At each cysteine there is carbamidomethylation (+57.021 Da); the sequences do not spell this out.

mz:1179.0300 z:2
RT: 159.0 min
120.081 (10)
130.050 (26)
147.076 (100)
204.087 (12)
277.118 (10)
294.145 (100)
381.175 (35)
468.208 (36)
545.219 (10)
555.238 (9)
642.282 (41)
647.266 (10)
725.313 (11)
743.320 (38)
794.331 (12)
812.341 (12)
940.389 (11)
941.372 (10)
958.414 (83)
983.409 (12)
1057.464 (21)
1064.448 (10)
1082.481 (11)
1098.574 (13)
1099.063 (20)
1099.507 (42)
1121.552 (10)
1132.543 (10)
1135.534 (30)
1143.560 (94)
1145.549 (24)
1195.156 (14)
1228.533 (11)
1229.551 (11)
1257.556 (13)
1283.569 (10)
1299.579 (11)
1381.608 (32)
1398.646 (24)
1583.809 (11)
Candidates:
1. NSVDELNNNVEAVSQTSSSSFQ picked at isotope +1 - 0.90
PTMs: none; Bond coverage: 11 of 21; Protein match: Fibrinogen beta chain (FGB, P02675); Protein's organism: Homo sapiens; Measured neutral mass: 2356.045 Da (M+1 peak); Order taken from the database: N1-E5, L6-V10, S14-Q15, T16-S17
Assignments: 147.08 -> y1, 294.15 -> y2, 381.18 -> y3, 468.21 -> y4, 555.24 -> y5, 743.32 -> y7, 958.41 -> y9, 1057.46 -> y10, 1257.56 -> y12, 545.22 -> b5, 1099.51 -> b10, 1228.53 -> b11, 1299.58 -> b12, 1398.65 -> b13, 130.05 -> y1-NH3, 277.12 -> y2-NH3, 725.31 -> y7-H2O, 940.39 -> y9-H2O, 941.37 -> y9-NH3, 983.41 -> b9-NH3, 1082.48 -> b10-NH3, 1381.61 -> b13-NH3, 120.08 -> immonium F

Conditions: The sample was prepared from Homo sapiens. Fragmentation used: HCD.